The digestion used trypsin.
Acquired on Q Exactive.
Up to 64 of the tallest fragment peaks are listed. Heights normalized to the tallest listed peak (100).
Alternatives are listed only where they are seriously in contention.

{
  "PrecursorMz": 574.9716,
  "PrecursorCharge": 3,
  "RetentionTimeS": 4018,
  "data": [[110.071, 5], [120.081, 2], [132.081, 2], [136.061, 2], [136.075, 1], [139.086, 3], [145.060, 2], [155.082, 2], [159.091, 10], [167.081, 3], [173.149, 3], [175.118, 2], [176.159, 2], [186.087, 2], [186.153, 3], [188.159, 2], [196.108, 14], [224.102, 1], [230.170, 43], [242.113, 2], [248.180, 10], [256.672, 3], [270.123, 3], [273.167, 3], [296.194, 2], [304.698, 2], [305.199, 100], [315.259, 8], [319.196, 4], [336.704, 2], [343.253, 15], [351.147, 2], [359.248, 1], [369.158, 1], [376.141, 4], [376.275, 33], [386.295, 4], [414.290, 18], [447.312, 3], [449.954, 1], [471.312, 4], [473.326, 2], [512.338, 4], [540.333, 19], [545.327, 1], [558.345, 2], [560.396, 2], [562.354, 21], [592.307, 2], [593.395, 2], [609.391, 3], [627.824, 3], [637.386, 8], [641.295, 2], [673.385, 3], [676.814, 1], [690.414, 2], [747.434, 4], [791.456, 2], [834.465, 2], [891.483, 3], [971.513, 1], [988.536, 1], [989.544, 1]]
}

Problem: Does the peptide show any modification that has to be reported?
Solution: Yes, the following: a TMT 6/10/11-plex tag on the N-terminus, phosphorylation on S4 and a TMT 6/10/11-plex tag on K12.

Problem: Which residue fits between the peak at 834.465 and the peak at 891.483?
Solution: The step is 57.018; glycine (G) has residue mass 57.021 and matches it.

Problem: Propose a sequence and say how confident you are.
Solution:
1. [TMT6plex]-LAGS[Phospho]PPGSGQWK[TMT6plex] (confident, 99%)

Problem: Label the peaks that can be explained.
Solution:
376.275 y1
562.354 y2
690.414 y3
747.434 y4
834.465 y5
891.483 y6
988.536 y7
343.253 b1
414.290 b2
471.312 b3
359.248 y1-NH3
545.327 y2-NH3
273.167 y2-NH3++
673.385 y3-NH3
971.513 y7-NH3
540.333 b4-H3PO4
637.386 b5-H3PO4
791.456 b7-H3PO4
315.259 a1
386.295 a2
224.102 int PGS-H2O
242.113 int PGS
159.091 imm(W)
230.170 cleaved tag
989.544 y7 isotope

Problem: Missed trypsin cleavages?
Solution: No site was missed.